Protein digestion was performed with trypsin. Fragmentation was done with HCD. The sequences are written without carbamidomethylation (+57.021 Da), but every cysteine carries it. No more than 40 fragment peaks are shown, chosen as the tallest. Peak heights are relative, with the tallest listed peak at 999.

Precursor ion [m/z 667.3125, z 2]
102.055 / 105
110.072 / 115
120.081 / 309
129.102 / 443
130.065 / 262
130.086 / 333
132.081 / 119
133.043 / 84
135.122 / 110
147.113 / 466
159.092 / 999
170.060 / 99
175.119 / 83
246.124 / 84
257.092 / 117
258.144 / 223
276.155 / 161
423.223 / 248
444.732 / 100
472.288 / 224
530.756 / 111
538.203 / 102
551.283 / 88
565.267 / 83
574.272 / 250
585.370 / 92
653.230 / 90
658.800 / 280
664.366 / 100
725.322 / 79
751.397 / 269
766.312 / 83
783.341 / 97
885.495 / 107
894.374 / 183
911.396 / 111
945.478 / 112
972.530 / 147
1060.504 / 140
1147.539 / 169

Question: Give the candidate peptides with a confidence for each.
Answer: WSDGHSLQFEK (99%)

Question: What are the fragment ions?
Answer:
  102.055 imm(E)
  110.072 imm(H)
  120.081 imm(F)
  129.102 y1-H2O
  130.086 y1-NH3
  147.113 y1
  159.092 imm(W)
  246.124 a2
  258.144 y2-H2O
  276.155 y2
  423.223 y3
  444.732 y7²⁺
  530.756 y9²⁺
  551.283 y4
  565.267 y10-H2O²⁺
  574.272 y10²⁺
  658.800 parent-NH3²⁺
  664.366 y5
  751.397 y6
  783.341 b7
  894.374 b8-NH3
  911.396 b8
  945.478 y8
  1060.504 y9
  1147.539 y10

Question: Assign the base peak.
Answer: Assignment for m/z 159.092: imm(W), i.e. the immonium ion of tryptophan.

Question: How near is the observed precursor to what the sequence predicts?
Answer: That is an error of +0.4 ppm, since the calculated m/z is 667.3122.

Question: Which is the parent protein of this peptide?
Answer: Aggrecan core protein (Acan, Q61282), residues 1992 to 2002.

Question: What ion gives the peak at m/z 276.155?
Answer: That's y2 at m/z 276.155, in other words the last 2 residues (EK), charge 1+.